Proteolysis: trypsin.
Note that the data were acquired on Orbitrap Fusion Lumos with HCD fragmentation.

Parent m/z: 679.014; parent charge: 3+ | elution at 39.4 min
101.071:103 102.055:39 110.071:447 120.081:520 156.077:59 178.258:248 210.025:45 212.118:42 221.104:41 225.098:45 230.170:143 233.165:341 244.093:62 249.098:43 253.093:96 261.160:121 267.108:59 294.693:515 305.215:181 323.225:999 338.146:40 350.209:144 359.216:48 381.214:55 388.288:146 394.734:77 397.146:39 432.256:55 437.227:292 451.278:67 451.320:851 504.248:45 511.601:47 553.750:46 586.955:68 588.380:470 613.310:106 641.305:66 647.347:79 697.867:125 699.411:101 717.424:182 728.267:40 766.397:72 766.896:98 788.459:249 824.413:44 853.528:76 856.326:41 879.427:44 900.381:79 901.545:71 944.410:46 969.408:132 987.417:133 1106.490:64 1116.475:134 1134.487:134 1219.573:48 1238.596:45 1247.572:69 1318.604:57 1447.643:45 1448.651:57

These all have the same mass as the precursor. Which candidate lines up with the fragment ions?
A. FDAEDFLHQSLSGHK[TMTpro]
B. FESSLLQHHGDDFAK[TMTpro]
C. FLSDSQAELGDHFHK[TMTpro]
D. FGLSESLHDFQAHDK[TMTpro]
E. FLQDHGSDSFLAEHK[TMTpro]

FLQDHGSDSFLAEHK[TMTpro] (E). The counts of b and y ions that match are 4 for A, 1 for B, 5 for C, 1 for D and 20 for E.

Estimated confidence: very high
Marked peaks: {"y1": 451.32, "y2": 588.38, "y2(2+)": 294.69, "y3": 717.42, "y3(2+)": 359.22, "y4": 788.46, "y4(2+)": 394.73, "y5": 901.55, "y5(2+)": 451.28, "y10(2+)": 697.87, "y11(2+)": 766.40, "b2": 261.16, "b4": 504.25, "b5": 641.31, "b8": 900.38, "b9": 987.42, "b10": 1134.49, "b11": 1247.57, "b12": 1318.60, "b13": 1447.64, "y3-H2O": 699.41, "y3-H2O(2+)": 350.21, "y13-NH3(2+)": 879.43, "b9-H2O": 969.41, "b10-H2O": 1116.48, "a2": 233.17, "a5": 613.31, "a10": 1106.49, "a11": 1219.57, "DH-CO internal": 225.10, "QD internal": 244.09, "EH-H2O internal": 249.10, "DH internal": 253.09, "EH internal": 267.11, "AEH internal": 338.15, "DHGS internal": 397.15, "imm Q": 101.07, "imm E": 102.06, "imm H": 110.07, "imm F": 120.08, "intact tag": 305.22, "y11(2+) iso1": 766.90, "b13 iso1": 1448.65}